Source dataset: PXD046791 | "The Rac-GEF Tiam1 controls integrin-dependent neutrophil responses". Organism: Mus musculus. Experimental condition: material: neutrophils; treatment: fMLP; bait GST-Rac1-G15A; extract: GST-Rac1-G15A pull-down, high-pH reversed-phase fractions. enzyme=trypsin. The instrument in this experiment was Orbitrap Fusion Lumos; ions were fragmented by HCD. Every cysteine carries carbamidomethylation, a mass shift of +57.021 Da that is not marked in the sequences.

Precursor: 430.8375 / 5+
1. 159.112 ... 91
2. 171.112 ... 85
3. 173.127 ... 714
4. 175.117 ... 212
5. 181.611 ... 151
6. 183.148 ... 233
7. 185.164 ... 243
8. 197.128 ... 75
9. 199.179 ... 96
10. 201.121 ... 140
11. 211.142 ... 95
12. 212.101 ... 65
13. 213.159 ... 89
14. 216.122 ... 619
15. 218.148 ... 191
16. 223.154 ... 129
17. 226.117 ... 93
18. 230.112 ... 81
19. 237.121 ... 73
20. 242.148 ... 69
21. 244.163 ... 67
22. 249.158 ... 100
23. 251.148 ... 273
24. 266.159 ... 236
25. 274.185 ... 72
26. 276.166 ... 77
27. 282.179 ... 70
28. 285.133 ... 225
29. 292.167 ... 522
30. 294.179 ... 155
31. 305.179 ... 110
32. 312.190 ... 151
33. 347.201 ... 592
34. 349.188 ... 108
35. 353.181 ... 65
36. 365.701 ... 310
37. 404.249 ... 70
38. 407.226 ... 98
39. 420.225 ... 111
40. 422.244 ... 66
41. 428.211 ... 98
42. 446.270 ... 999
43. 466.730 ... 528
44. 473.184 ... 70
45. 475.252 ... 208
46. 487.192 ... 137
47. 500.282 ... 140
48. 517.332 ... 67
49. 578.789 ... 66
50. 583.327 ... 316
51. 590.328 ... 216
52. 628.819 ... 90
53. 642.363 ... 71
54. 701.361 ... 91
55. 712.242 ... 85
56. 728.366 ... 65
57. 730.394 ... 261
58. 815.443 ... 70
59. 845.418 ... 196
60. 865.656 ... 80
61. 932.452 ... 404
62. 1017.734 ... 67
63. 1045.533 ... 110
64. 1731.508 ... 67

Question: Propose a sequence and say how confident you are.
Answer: VSLLHKPTTQISDFHVATR (firm)

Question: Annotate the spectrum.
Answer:
159.112 a2
171.112 int(VA)
173.127 int(SL-CO)
175.117 y1
201.121 int(SL)
212.101 int(TQ-H2O)
223.154 int(LH-CO)
230.112 int(TQ)
242.148 int(QI)
251.148 int(LH)
266.159 int(HK)
276.166 y2
282.179 b3-H2O
285.133 int(FH)
292.167 y5²⁺
347.201 y3
365.701 y6²⁺
428.211 int(PTTQ)
446.270 y4
466.730 y8²⁺
487.192 int(SDFH)
578.789 y10-NH3²⁺
583.327 y5
628.819 y11-H2O²⁺
728.366 y13-NH3²⁺
730.394 y6
845.418 y7
932.452 y8
1045.533 y9

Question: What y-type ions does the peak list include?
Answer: y1, y2, y3, y4, y5, y6, y7, y8 and y9.

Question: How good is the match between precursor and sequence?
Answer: Error -6.2 ppm vs. calculated m/z 430.8402.